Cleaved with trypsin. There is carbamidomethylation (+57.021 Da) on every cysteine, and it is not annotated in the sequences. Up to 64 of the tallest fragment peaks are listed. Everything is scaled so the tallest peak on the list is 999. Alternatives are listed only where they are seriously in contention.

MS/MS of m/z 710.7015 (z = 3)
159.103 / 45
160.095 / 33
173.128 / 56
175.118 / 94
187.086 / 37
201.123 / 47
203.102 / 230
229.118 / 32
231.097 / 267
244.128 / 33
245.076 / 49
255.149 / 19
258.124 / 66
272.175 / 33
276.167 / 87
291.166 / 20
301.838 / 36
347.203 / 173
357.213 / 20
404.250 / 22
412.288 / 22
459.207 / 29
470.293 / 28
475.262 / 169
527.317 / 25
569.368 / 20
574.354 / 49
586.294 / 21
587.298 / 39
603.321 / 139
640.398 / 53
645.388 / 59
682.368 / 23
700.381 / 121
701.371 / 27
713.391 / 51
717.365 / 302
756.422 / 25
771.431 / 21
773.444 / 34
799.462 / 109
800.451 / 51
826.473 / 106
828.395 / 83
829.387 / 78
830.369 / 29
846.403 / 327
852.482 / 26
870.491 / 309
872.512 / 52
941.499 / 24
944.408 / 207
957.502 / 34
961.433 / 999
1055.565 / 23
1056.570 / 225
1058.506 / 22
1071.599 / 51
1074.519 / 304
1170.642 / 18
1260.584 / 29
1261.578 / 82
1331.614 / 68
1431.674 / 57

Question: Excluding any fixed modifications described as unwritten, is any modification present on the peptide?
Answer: No reportable modification.

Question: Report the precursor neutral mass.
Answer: In daltons, 2129.083, from (m/z − 1.00728) × 3.

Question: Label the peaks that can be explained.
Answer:
- y1, 175.118
- y2, 276.167
- y3, 347.203
- y4, 475.262
- y5, 603.321
- y6, 717.365
- y7, 846.403
- y8, 961.433
- y9, 1074.519
- y10, 1260.584
- b2, 231.097
- b4, 459.207
- b5, 587.298
- b6, 700.381
- b7, 799.462
- b8, 870.491
- b9, 1056.570
- y5-NH3, 586.294
- y7-H2O, 828.395
- y7-NH3, 829.387
- y8-NH3, 944.408
- y16-H2O 2+, 941.499
- b6-H2O, 682.368
- b8-H2O, 852.482
- a2, 203.102
- internal ID, 229.118
- internal DK, 244.128
- internal DE, 245.076
- internal AW, 258.124
- internal IDK, 357.213
- internal KIVA, 412.288
- internal IDKI, 470.293

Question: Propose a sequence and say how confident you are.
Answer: TEIDKIVAWLDENQQATR
Est. probability: 99%
Further peaks fit a co-eluting peptide: SINPDEAVAYGAAVQAGILSGK, charge 3, m/z 711.04; its peaks: b2 201.123, y3 291.166, y4 404.250, y6 574.354, y7 645.388